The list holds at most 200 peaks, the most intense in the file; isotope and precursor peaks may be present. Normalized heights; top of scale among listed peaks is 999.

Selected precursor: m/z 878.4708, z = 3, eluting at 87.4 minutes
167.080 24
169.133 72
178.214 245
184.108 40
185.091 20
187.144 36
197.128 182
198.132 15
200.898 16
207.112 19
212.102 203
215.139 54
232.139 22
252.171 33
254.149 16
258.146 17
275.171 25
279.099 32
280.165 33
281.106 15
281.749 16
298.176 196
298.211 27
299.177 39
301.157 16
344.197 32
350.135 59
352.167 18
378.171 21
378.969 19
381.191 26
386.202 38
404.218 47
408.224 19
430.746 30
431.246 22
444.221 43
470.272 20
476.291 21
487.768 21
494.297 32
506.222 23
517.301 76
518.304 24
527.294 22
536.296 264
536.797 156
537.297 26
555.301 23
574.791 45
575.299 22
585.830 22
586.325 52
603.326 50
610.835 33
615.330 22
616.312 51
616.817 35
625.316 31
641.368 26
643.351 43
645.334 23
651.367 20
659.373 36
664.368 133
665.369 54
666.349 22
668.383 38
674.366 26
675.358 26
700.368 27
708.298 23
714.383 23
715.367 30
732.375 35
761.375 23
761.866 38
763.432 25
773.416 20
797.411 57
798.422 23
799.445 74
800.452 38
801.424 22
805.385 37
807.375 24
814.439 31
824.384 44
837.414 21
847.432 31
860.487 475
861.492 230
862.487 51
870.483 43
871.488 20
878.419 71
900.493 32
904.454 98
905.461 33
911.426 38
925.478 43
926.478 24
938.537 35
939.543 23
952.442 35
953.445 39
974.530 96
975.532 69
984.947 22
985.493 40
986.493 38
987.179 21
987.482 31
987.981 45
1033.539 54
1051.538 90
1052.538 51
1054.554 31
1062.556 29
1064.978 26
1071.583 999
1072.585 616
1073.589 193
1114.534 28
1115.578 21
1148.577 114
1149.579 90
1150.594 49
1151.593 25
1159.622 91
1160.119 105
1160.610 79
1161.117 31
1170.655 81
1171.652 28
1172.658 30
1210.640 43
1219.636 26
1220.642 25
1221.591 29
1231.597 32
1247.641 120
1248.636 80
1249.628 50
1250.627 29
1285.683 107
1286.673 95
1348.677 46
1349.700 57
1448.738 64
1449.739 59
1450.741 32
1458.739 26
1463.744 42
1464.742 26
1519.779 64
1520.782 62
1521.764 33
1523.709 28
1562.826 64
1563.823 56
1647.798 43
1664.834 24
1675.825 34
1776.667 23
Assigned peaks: 275.171 y2, 404.218 y3, 517.301 y4, 664.368 y5, 763.432 y6, 860.487 y7, 430.746 y7(2+), 974.530 y8, 487.768 y8(2+), 1071.583 y9, 536.296 y9(2+), 1170.655 y10, 585.830 y10(2+), 1285.683 y11, 643.351 y11(2+), 1448.738 y12, 1519.779 y13, 1159.622 y20(2+), 215.139 b2, 659.373 b6, 1463.744 b13, 732.375 b13(2+), 1562.826 b14, 1115.578 b20(2+), 258.146 y2-NH3, 386.202 y3-H2O, 1054.554 y9-NH3, 527.294 y9-H2O(2+), 801.424 y14-NH3(2+), 197.128 b2-H2O, 298.176 b3-H2O, 494.297 b5-H2O, 641.368 b6-H2O, 666.349 b12-NH3(2+), 773.416 b14-NH3(2+), 187.144 a2, 184.108 internal PN-CO, 212.102 internal PN, 279.099 internal YD, 344.197 internal PVF, 350.135 internal AYD, 408.224 internal VPNP, 470.272 internal K(gg)GVA, 586.325 internal PVFLE, 714.383 internal PVFLEQ, 198.132 b2-H2O+i, 299.177 b3-H2O+i, 431.246 y7(2+)+i, 518.304 y4+i, 536.797 y9(2+)+i, 537.297 y9(2+)+2i, 665.369 y5+i, 861.492 y7+i, 975.532 y8+i, 1072.585 y9+i, 1073.589 y9+2i, 1160.119 y20(2+)+i, 1160.610 y20(2+)+2i, 1161.117 y20(2+)+3i, 1171.652 y10+i, 1172.658 y10+2i, 1449.739 y12+i, 1450.741 y12+2i, 1464.742 b13+i, 1520.782 y13+i, 1563.823 b14+i
Sequence: LTTPVFGK(gg)GVAYDVPNPVFLEQK
Match confidence: 99%
Chemical formula: C123H189N29O35 | Theoretical neutral mass: 2632.3901 Da | Backbone bonds with an ion: 15 of 22 | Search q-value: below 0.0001 | Source protein: Lanosterol 14-alpha demethylase (CYP51A1, Q16850) | Location: 140-162 | Protein's organism: Homo sapiens | Precursor neutral mass: 2632.391 Da

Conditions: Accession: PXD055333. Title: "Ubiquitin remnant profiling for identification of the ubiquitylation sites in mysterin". The origin of the sample is Homo sapiens. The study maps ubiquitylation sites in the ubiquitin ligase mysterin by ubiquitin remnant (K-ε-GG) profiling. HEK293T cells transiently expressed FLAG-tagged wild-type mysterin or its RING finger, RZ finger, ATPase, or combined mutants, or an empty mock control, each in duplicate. Conditions of this sample: strain: HEK293T; material: cells; extract: K-ε-GG ubiquitin remnant peptide enrichment. The protein sample was treated with trypsin for digestion. MS instrument: Orbitrap Fusion Lumos | fragmentation: HCD.